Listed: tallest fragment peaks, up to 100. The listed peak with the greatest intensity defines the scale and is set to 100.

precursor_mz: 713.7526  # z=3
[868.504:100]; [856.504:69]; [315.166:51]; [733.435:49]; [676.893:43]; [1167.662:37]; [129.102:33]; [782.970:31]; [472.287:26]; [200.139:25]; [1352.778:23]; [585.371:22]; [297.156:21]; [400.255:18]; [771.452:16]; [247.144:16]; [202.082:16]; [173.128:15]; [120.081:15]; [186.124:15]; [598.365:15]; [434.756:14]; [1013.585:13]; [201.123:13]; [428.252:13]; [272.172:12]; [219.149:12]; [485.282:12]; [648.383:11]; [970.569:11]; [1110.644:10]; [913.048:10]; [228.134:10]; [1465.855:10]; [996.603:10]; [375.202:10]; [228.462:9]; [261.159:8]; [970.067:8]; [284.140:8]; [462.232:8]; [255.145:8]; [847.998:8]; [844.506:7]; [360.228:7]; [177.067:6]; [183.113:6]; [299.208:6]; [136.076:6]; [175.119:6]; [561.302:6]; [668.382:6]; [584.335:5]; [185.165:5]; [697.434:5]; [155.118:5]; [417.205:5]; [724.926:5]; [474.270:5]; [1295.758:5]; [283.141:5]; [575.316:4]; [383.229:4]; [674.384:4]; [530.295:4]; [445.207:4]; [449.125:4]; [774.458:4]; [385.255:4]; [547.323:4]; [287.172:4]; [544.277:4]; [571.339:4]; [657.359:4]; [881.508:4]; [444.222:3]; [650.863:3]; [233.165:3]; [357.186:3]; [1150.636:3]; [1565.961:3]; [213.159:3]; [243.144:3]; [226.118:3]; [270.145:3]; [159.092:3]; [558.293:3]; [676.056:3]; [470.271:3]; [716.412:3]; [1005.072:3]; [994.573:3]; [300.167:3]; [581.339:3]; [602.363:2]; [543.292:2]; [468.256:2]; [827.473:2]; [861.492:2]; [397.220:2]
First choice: LSNIFVIGKGNKPWISLPR - confident, 99%
Modifications: none; Calculated monoisotopic mass: 2138.2364 Da; Intensity explained: 82%; Protein match: Small ribosomal subunit protein eS4, X isoform (RPS4X, P62701); Protein positions: 222-240; Protein's organism: Homo sapiens; Neutral mass: 2138.236 Da; Order not shown by the fragments: none
Peak assignments: 868.50 = y7, 856.50 = y15^2, 315.17 = b3, 733.44 = y13^2, 676.89 = y12^2, 1167.66 = y10, 782.97 = y14^2, 472.29 = y4, 1352.78 = y12, 585.37 = y5, 297.16 = b3-18, 400.26 = a4, 771.45 = y6, 247.14 = FV internal, 202.08 = SN internal, 173.13 = a2, 120.08 = imm. F, 186.12 = GK internal, 434.76 = y7^2, 1013.59 = y18^2, 201.12 = b2, 428.25 = b4, 272.17 = y2, 219.15 = FV-28 internal, 648.38 = y11^2, 970.57 = y17^2 iso1, 1110.64 = y9, 913.05 = y16^2, 228.13 = y4-17^2, 1465.86 = y13, 996.60 = y8, 375.20 = NIF internal, 261.16 = IF internal, 970.07 = y17^2, 284.14 = PW internal, 462.23 = SNIF internal, 255.15 = y2-17, 848.00 = y15-17^2, 360.23 = IFV internal, 183.11 = b2-18, 299.21 = IGK internal, 175.12 = y1, 668.38 = y12-17^2, 584.34 = y10^2, 185.17 = VI-28 internal, 724.93 = y13-17^2, 474.27 = NIFV internal, 1295.76 = y11, 575.32 = b5, 674.38 = b6, 774.46 = y14-17^2, 385.26 = y3, 547.32 = a5, 287.17 = a3, 657.36 = b6-17, 233.17 = IF-28 internal, 357.19 = GKGN internal, 1150.64 = y10-17, 213.16 = VI internal, 243.14 = NK internal, 159.09 = imm. W, 558.29 = b5-17, 676.06 = y18^3, 1005.07 = y18-17^2, 300.17 = KGN internal, 827.47 = b8-17, 397.22 = PWI internal

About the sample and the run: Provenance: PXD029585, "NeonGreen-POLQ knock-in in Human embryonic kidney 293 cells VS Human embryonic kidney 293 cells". The origin of the sample is Homo sapiens. Experimental condition: strain: HEK-293T; material: nuclear extract; extract: mNeonGreen-Trap immunoprecipitation. For digestion, trypsin was used. Mass spectrometer: Orbitrap Exploris 480. Fragmentation method: HCD.